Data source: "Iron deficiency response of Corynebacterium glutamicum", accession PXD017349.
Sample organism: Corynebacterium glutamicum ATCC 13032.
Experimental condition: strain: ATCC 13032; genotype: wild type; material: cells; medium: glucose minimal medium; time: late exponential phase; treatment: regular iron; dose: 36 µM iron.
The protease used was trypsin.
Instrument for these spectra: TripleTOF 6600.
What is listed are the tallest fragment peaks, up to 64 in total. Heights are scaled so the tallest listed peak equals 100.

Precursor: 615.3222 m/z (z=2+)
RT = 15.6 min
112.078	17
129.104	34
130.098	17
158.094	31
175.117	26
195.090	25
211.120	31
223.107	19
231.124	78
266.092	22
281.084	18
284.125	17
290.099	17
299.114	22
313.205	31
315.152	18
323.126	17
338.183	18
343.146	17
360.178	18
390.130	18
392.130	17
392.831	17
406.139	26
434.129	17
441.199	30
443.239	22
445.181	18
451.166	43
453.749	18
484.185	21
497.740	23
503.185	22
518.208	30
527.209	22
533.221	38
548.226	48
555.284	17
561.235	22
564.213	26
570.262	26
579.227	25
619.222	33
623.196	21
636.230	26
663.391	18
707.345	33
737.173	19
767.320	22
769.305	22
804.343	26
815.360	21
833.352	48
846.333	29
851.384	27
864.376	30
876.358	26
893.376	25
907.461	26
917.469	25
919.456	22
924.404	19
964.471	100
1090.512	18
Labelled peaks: y1 at 175.117, y8 at 907.461, y9 at 964.471, y1-NH3 at 158.094
Ranked matches:
1) KHGAEFTVNAR (prob. 90%)
Modifications: none; Elemental formula: C53H84N18O16; Bond coverage: 3 of 10; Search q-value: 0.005; Protein: Alcohol dehydrogenase (Cgl2807, Q8NLX9); Location: 214-224; Neutral mass: 1228.630 Da; Order not shown by the fragments: K1-H2, A4-A10